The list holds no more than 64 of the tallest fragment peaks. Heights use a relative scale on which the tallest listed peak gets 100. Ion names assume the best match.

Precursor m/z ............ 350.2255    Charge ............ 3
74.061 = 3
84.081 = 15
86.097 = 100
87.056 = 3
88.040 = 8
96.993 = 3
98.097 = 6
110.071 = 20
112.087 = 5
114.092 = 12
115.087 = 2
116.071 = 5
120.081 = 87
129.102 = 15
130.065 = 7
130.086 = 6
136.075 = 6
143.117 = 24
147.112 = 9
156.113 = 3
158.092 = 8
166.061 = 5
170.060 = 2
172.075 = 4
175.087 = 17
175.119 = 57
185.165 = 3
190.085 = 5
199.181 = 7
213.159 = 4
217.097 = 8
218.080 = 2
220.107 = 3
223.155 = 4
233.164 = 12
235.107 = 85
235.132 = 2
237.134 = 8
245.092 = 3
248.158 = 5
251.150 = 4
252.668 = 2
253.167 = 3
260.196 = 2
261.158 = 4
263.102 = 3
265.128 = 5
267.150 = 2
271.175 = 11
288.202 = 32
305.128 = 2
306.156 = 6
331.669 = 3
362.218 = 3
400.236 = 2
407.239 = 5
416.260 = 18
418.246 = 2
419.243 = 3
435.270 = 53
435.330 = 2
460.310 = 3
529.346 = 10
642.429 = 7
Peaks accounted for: 175.119 -> y1 +R, 288.202 -> y2 +L, 416.260 -> y4 +GA, 529.346 -> y5 +I, 642.429 -> y6 +I, 213.159 -> b2 +LV, 407.239 -> b3 +H(+57.02), 158.092 -> y1-NH3, 271.175 -> y2-NH3, 185.165 -> a2, 86.097 -> immonium L/I, 110.071 -> immonium H, 112.087 -> immonium R-NH3
Peptide: LVH(+57.02)IIGALR
Chance of being right: 55%
Alternatives: (+57.02)-LVHIIGALR, probability 15%; something else, probability 30%
Neutral mass: 1047.655 Da

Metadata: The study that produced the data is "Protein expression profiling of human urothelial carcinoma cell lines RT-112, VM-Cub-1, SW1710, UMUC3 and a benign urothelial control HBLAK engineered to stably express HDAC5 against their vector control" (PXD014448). Organism of origin: Homo sapiens. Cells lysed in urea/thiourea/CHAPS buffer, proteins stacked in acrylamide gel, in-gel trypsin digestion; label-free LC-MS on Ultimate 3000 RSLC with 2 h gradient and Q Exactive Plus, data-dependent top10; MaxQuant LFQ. The sample: strain: SW1710; material: cultured cells; genotype: HDAC5 overexpression (lentiviral); health: urothelial carcinoma; medium: DMEM GlutaMAX with 10% fetal calf serum. Digestion: trypsin. Spectra were acquired by HCD fragmentation.